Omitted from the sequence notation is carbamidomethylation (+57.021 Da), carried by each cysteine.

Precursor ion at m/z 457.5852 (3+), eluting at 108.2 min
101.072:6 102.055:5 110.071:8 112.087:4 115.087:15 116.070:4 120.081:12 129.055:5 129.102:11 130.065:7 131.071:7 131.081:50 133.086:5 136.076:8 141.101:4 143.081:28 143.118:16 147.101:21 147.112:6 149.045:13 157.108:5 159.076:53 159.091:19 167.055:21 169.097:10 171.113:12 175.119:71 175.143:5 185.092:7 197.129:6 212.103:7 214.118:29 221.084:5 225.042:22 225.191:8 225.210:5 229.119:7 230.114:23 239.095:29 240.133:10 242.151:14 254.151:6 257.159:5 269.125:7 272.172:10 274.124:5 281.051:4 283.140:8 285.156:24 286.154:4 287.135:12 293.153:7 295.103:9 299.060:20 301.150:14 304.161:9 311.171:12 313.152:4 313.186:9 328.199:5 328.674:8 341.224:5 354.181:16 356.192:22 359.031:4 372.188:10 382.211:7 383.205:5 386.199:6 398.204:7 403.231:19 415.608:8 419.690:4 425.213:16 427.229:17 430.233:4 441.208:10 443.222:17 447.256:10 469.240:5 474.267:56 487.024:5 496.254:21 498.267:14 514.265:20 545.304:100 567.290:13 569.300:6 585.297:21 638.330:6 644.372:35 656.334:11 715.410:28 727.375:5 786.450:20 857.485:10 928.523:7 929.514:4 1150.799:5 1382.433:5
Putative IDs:
1. SAAAAAAAAAVAAVER, 99%
Elemental formula: C57H99N19O20; Precursor error: +1.7 ppm; Share of listed intensity explained: 63%; Bond coverage: 14 of 15; Protein: AAA+ ATPase domain-containing protein (CHLRE_06g297850v5, A0A2K3DQQ4); Neutral mass: 1369.734 Da; Order not fixed by the main ion series: S1-A2
Peak annotations:
  545.304 y5
  175.119 y1
  474.267 y4
  159.076 b2
  131.081 a2
  644.372 y6
  214.118 AAA internal
  715.410 y7
  143.081 AA internal
  285.156 AAAA internal
  230.114 b3
  585.297 b8
  496.254 b7-H2O
  514.265 b7
  786.450 y8
  403.231 y3
  443.222 b6
  143.118 AV-CO internal
  354.181 b5-H2O
  425.213 b6-H2O
  115.087 AA-CO internal
  242.151 AAV internal
  301.150 b4
  567.290 b8-H2O
  171.113 AV internal
  287.135 y2-NH3
  656.334 b9
  372.188 b5
  857.485 y9
  313.186 AAAV internal
  304.161 y2
  283.140 b4-H2O
  212.103 b3-H2O
  229.119 VE internal
  928.523 y10
  638.330 b9-H2O
  386.199 y3-NH3
  157.108 y1-H2O
  102.055 imm. E
  727.375 b10
  112.087 imm. R-NH3
  286.154 y2-H2O

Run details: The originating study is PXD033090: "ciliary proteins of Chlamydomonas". Sample source (organism): Chlamydomonas reinhardtii. Experimental condition: strain: 21gr (CC-1690, mt+); genotype: wild type; material: cilia. Enzymatic digestion was performed using trypsin. Setup: Q Exactive HF, HCD.